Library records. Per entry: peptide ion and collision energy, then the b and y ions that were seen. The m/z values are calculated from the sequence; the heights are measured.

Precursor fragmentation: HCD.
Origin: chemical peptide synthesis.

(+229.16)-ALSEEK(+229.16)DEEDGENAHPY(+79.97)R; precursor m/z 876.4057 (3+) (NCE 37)
175.119 36 y1
301.207 35 b1
414.291 17 b2
501.323 7 b3
512.206 4 y8^2+
515.201 67 y3
558.837 12 b6^2+
616.350 79 b7^2+
630.366 14 b4
652.260 17 y4
680.872 18 b8^2+
723.297 13 y5
745.393 14 b9^2+
759.409 12 b5
802.906 100 b10^2+
831.417 7 b11^2+
837.340 16 y6
895.938 20 b12^2+
934.904 10 y13^2+
952.960 32 b13^2+
988.478 34 b14^2+
1023.404 60 y8
1057.008 24 b15^2+
1107.463 12 y16^2+
1138.431 11 y9
1164.005 7 y17^2+
1227.049 14 b17^2+
1396.516 11 y11

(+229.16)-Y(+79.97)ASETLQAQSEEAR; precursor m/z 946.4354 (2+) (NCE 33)
175.119 66 y1
246.156 100 y2
375.199 41 y3
473.200 58 b1
504.241 10 y4
544.237 40 b2
591.273 34 y5
631.269 19 b3
719.332 28 y6
760.312 58 b4
790.369 59 y7
861.359 35 b5
918.428 52 y8
974.443 31 b6
1031.512 26 y9
1102.502 57 b7
1132.559 48 y10
1173.539 31 b8
1261.602 19 y11
1301.598 23 b9
1348.634 24 y12
1419.671 37 y13
1517.672 6 b11
1646.715 19 b12
1717.752 15 b13

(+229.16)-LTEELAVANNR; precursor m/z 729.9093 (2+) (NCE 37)
175.119 33 y1
289.162 8 y2
343.254 42 b1
403.205 7 y3
444.302 13 b2
474.242 15 y4
573.345 25 b3
644.347 17 y6
702.387 63 b4
757.432 32 y7
815.471 48 b5
886.508 100 b6
985.577 30 b7
1015.517 19 y9
1056.614 14 b8
1116.564 56 y10
1170.657 5 b9

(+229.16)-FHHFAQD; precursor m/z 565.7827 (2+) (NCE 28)
262.103 31 y2
333.140 16 y3
377.239 12 b1
399.716 91 b4^2+
435.235 100 b5^2+
480.209 8 y4
499.264 82 b6^2+
514.298 60 b2
617.268 16 y5
651.356 49 b3
798.425 29 b4
869.462 22 b5

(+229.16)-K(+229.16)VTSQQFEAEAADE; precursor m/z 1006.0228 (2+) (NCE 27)
148.060 2 y1
263.087 5 y2
334.124 2 y3
405.162 3 y4
534.204 3 y5
587.428 5 b1
605.241 3 y6
639.385 15 b7^2+
686.497 4 b2
703.906 44 b8^2+
734.284 2 y7
739.424 42 b9^2+
787.544 3 b3
803.946 100 b10^2+
839.464 85 b11^2+
874.983 39 b12^2+
881.352 1 y8
932.496 53 b13^2+
1002.635 7 b5
1130.693 6 b6
1277.762 4 b7
1406.804 6 b8
1477.842 3 b9
1606.884 2 b10

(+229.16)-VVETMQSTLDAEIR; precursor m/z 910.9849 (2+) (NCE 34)
175.119 34 y1
288.203 66 y2
329.239 77 b1
417.246 4 y3
428.307 33 b2
488.283 100 y4
557.350 39 b3
603.310 7 y5
658.397 22 b4
716.394 4 y6
789.438 18 b5
817.441 5 y7
904.473 14 y8
917.496 25 b6
1004.528 11 b7
1032.532 11 y9
1105.576 7 b8
1163.573 13 y10
1218.660 4 b9
1264.620 22 y11
1333.687 30 b10
1393.663 24 y12
1404.724 5 b11
1492.731 30 y13
1533.767 9 b12
1646.851 4 b13

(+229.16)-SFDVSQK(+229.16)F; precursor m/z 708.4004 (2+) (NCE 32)
317.202 21 b1
464.271 11 b2
523.344 19 y2
579.298 100 b3
625.861 46 b7^2+
651.403 11 y3
678.366 25 b4
738.435 37 y4
765.398 14 b5
837.503 58 y5
893.457 13 b6
952.530 16 y6
1099.599 18 y7

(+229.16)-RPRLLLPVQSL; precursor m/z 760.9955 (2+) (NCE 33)
132.102 11 y1
219.134 16 y2
347.193 19 y3
386.271 70 b1
433.300 10 b5^2+
489.842 38 b6^2+
538.369 21 b7^2+
543.314 43 y5
587.903 36 b8^2+
639.425 5 b3
651.932 100 b9^2+
656.398 6 y6
695.448 41 b10^2+
978.677 13 b6
1135.720 62 y10
1174.799 6 b8

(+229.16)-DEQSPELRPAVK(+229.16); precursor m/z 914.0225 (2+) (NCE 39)
345.197 64 b1
376.276 61 y1
456.813 20 y6^2+
474.240 52 b2
475.344 18 y2
546.381 6 y3
569.861 17 y8^2+
592.809 13 b8^2+
602.298 49 b3
613.377 6 y9^2+
643.434 100 y4
676.854 7 b10^2+
677.406 19 y10^2+
689.330 49 b4
726.388 7 b11^2+
741.927 70 y11^2+
786.383 2 b5
799.535 5 y5
912.619 43 y6
915.426 33 b6
1028.510 11 b7
1041.662 2 y7
1138.715 23 y8
1184.611 8 b8
1225.747 15 y9
1353.805 9 y10
1451.769 2 b11
1482.848 12 y11

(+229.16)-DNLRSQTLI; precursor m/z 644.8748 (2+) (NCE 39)
132.102 17 y1
245.186 28 y2
345.197 94 b1
364.716 56 b4^2+
408.232 22 b5^2+
459.240 78 b2
472.262 39 b6^2+
522.785 78 b7^2+
572.324 72 b3
579.327 56 b8^2+
717.425 11 y6
728.425 6 b4
815.457 17 b5
830.509 11 y7
943.516 6 b6
944.552 100 y8
1044.564 6 b7

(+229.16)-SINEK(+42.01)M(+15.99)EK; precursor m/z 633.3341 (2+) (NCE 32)
147.113 62 y1
276.155 51 y2
317.202 11 b1
422.242 58 b5^2+
423.191 44 y3
430.286 22 b2
495.760 21 b6^2+
544.329 41 b3
593.296 42 y4
673.372 77 b4
843.477 100 b5
990.513 25 b6
1119.555 26 b7

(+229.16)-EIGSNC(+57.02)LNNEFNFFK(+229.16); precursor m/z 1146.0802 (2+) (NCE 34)
359.213 100 b1
376.276 82 y1
472.297 59 b2
523.344 65 y2
529.318 24 b3
616.350 18 b4
670.413 41 y3
730.393 29 b5
784.456 41 y4
890.424 29 b6
931.524 41 y5
1003.508 24 b7
1060.567 18 y6
1117.551 24 b8
1174.609 24 y7
1231.594 12 b9
1288.652 24 y8
1360.636 24 b10
1401.736 12 y9
1507.705 6 b11
1621.748 6 b12
1819.864 6 y13

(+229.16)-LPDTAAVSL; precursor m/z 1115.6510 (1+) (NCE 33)
219.134 2 y2
343.254 100 b1
440.307 3 b2
555.334 56 b3
656.382 21 b4
727.419 35 b5
773.404 12 y8
798.456 62 b6
897.524 39 b7
984.556 11 b8

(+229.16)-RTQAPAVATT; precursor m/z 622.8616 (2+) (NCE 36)
120.066 10 y1
221.113 20 y2
292.150 2 y3
386.271 3 b1
392.237 20 b5^2+
427.756 84 b6^2+
477.290 100 b7^2+
487.319 2 b2
512.809 93 b8^2+
559.309 3 y6
563.333 22 b9^2+
615.378 5 b3
686.415 12 b4
783.467 2 b5
854.505 51 b6
953.573 35 b7
1024.610 36 b8